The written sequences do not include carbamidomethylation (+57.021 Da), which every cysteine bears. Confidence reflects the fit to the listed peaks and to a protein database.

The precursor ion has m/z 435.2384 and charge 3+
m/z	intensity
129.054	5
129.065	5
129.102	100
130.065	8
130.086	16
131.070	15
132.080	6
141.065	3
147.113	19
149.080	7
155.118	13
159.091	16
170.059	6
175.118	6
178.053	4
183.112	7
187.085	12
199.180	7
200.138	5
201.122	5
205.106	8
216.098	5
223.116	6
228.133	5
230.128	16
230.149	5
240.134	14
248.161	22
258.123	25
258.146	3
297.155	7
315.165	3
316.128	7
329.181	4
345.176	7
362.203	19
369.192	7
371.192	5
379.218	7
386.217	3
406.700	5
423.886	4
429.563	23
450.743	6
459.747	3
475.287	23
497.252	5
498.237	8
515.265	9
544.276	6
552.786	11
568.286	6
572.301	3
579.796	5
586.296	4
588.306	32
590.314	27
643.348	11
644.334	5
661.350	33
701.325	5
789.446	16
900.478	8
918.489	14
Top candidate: KAWEKADINTK
Match confidence: firm
Mass error: +0.1 ppm
Backbone bonds with an ion: 10 of 10
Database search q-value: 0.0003
Measured neutral mass: 1302.693 Da
Order not shown by the fragments: none
Assignments: y1-H2O = 129.102 | y1-NH3 = 130.086 | y1 = 147.113 | imm W = 159.091 | b2-NH3 = 183.112 | b2 = 200.138 | int NT = 216.098 | int IN = 228.133 | int AW-CO = 230.128 | y2-H2O = 230.149 | int EK-H2O = 240.134 | y2 = 248.161 | int AW = 258.123 | int EK = 258.146 | int KAD = 315.165 | int WE = 316.128 | int EKA = 329.181 | y3-NH3 = 345.176 | y3 = 362.203 | b3-NH3 = 369.192 | b3 = 386.217 | b7-NH3++ = 406.700 | prec-NH3+++ = 429.563 | y8-H2O++ = 450.743 | y8++ = 459.747 | y4 = 475.287 | b4-H2O = 497.252 | b4-NH3 = 498.237 | b4 = 515.265 | y9-NH3++ = 544.276 | y9++ = 552.786 | y5-H2O = 572.301 | y10-NH3++ = 579.796 | y10++ = 588.306 | y5 = 590.314 | y6 = 661.350 | y7 = 789.446 | y8-H2O = 900.478 | y8 = 918.489

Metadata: The sample comes from Mus musculus. The study asks which proteins interact with the endonuclease DICER in male germ cells, as part of work on DICER's role in processing pericentric major satellite repeat transcripts during spermatogenesis. DICER was immunoprecipitated from juvenile mouse testis lysate in two replicates and compared with a rabbit IgG control immunoprecipitation. Anti-DICER or rabbit IgG immunoprecipitation from 17–18 dpp testis lysate, on-bead trypsin digestion; Easy-nLC1200 C18 nanoLC, 30 min gradient, Q Exactive HF-X data-dependent HCD top10; Mascot/Proteome Discoverer search. Sample conditions: material: testis lysate; time: 17-18 days postpartum; treatment: anti-DICER immunoprecipitation; extract: immunoprecipitate, on-bead trypsin digest. The proteins underwent trypsin digestion. Acquisition details: instrument Q Exactive HF-X, fragmentation HCD.